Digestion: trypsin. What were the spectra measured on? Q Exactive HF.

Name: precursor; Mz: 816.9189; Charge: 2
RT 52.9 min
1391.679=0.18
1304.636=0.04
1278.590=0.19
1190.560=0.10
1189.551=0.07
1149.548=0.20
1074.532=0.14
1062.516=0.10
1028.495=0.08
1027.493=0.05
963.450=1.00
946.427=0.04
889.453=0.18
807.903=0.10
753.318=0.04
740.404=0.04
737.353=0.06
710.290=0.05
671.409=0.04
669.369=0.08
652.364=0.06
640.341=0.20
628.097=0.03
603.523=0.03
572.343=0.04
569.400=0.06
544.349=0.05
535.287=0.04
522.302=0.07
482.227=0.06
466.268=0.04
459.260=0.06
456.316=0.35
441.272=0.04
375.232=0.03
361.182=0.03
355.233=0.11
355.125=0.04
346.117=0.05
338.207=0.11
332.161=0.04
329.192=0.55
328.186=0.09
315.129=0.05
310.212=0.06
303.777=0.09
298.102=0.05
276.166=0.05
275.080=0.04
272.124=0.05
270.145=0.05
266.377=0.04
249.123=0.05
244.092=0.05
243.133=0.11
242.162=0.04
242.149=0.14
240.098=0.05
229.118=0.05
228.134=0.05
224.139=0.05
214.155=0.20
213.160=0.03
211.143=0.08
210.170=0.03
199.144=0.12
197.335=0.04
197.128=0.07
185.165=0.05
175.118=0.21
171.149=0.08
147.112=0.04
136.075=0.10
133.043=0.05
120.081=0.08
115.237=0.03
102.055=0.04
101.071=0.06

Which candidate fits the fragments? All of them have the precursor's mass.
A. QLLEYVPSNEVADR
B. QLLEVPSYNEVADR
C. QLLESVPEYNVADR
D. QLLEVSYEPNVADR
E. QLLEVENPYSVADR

C, which is QLLESVPEYNVADR.

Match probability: 99%
Fragment annotation:
ion	m/z
a1	101.071
imm. E	102.055
imm. Y	136.075
y1	175.118
int. VP	197.128
a2	214.155
b2-H2O	224.139
b2	242.149
int. LE	243.133
b3-NH3	338.207
b3	355.233
y3	361.182
b4-H2O	466.268
y8++	482.227
b6-H2O	652.364
y6	737.353
prec-H2O++	807.903
y8-NH3	946.427
y8	963.450
y9	1062.516
y10	1149.548
y11	1278.590
y12	1391.679
Likely co-fragmented peptide: VVELYC[Carbamidomethyl]QVPVDPGR/2 at m/z 815.91, with b2 199.144, b3 328.186, y3 329.192, b4 441.272, y6 640.341, y9 1027.493, y10 1190.560